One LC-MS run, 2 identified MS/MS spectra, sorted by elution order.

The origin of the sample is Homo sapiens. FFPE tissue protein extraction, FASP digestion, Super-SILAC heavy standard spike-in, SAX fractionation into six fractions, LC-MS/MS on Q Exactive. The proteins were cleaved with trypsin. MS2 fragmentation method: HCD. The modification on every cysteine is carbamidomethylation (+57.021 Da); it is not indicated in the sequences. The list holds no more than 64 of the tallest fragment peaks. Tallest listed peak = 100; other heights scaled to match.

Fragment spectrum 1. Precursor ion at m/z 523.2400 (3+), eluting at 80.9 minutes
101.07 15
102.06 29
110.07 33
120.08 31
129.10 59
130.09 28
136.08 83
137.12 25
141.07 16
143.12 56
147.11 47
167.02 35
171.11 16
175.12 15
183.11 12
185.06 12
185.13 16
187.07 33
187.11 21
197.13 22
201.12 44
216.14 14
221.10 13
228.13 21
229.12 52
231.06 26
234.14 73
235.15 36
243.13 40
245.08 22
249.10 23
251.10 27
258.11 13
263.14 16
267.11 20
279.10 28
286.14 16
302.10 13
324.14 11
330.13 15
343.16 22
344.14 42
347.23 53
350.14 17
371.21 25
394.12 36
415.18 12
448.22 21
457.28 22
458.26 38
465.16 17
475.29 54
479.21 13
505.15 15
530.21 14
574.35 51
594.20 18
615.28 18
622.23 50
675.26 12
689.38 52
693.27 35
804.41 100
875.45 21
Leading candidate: VEDYDAADDVQLSK, probability 99%
Annotated peaks: 804.41 y_7 | 136.08 imm. Y | 234.14 y_2 | 129.10 y_1-H2O | 475.29 y_4 | 347.23 y_3 | 689.38 y_6 | 229.12 b_2 | 574.35 y_5 | 622.23 b_5 | 147.11 y_1 | 201.12 a_2 | 344.14 b_3 | 458.26 y_4-NH3 | 394.12 internal DYD | 693.27 b_6 | 187.07 internal DA | 102.06 imm. E | 130.09 y_1-NH3 | 279.10 internal DY | 251.10 internal DY-CO | 231.06 internal DD | 245.08 internal ED | 457.28 y_4-H2O | 343.16 internal DVQ | 228.13 internal VQ | 875.45 y_8 | 350.14 internal YDA | 465.16 internal DYDA | 101.07 imm. Q | 330.13 internal DDV | 216.14 y_2-H2O | 302.10 internal ADD | 258.11 internal DAA | 675.26 b_6-H2O

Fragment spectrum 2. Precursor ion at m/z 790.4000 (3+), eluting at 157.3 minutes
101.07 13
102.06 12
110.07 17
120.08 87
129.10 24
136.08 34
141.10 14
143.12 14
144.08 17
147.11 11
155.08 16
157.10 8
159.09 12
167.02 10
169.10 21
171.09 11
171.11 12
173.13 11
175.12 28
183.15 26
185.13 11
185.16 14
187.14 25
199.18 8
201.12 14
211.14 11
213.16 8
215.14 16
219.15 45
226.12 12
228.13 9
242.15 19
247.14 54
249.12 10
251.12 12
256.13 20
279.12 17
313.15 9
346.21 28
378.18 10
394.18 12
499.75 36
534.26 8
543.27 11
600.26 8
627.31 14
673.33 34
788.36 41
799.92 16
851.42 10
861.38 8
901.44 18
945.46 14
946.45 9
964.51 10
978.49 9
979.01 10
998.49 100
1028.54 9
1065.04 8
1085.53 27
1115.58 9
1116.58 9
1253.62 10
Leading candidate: FVVIQNEDLGPASPLDSTFYR with an M+1 precursor, probability 90%
Annotated peaks: 998.49 y_8 | 120.08 imm. F | 247.14 b_2 | 219.15 a_2 | 788.36 y_6 | 499.75 y_8++ | 136.08 imm. Y | 673.33 y_5 | 346.21 b_3 | 175.12 y_1 | 1085.53 y_9 | 183.15 internal PL-CO | 169.10 internal PA | 256.13 internal PAS | 242.15 internal IQ | 901.44 y_7 | 155.08 internal GP | 185.16 internal VI-CO | 945.46 b_8 | 143.12 internal LG-CO | 627.31 y_11++ | 141.10 internal PA-CO | 101.07 imm. Q | 102.06 imm. E | 171.11 internal LG | 226.12 internal GPA | 543.27 y_9++ | 211.14 internal PL | 249.12 internal TF | 1253.62 y_11 | 946.45 y_17-H2O++ | 313.15 internal GPAS | 534.26 y_9-H2O++ | 213.16 internal VI